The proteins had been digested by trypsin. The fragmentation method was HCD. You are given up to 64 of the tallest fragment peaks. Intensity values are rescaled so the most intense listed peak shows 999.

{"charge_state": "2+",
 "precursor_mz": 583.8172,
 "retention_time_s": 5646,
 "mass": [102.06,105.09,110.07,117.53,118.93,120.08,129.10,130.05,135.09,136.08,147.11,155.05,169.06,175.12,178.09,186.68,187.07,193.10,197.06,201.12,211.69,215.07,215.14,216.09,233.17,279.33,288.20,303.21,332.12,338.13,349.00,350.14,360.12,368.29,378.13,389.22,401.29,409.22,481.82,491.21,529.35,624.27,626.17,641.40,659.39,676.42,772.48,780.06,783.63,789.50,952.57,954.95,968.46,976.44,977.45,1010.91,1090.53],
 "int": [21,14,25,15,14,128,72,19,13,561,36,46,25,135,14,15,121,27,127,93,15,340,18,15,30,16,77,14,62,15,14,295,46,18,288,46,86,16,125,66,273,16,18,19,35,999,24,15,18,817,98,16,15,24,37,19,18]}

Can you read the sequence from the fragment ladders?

Taking the precursor at m/z 583.8172 with its charge of 2+, we get a neutral mass of 1165.620 Da.

Series: y; read from: C-terminus; start: water plus a proton (19.018):
y1 175.12: +156.10 = R
y2 288.20: +113.08 = L/I
y3 401.29: +113.09 = L/I
y4 529.35: +128.06 = Q
y5 676.42: +147.07 = F
y6 789.50: +113.08 = L/I
y7 952.57: +163.07 = Y
Delta (MH+ - last y): 214.06 = a stretch that the mass alone does not identify

b series read N-terminus first; origin at a proton (1.007):
b? 215.07: +214.06 = a stretch that the mass alone does not identify
b? 378.13: +163.06 = Y
b? 491.21: +113.08 = L/I

What the steps support is [gap 214.06]YLFQLLR; they leave the rest open. Mass does not tell L from I, so L stands for either.

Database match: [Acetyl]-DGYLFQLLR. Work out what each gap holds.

The gap of 214.06 is [Acetyl]-DG, calculated 214.059.
Calculated mass 1165.613 Da; observed 1165.620 Da.

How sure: 99%
Assigned peaks:
676.42 → y5
789.50 → y6
136.08 → imm Y
215.07 → b2
350.14 → a3
378.13 → b3
529.35 → y4
175.12 → y1
120.08 → imm F
197.06 → b2-H2O
187.07 → a2
952.57 → y7
401.29 → y3
288.20 → y2
491.21 → b4
360.12 → b3-H2O
389.22 → int(LFQ)
659.39 → y5-NH3
772.48 → y6-NH3
130.05 → a1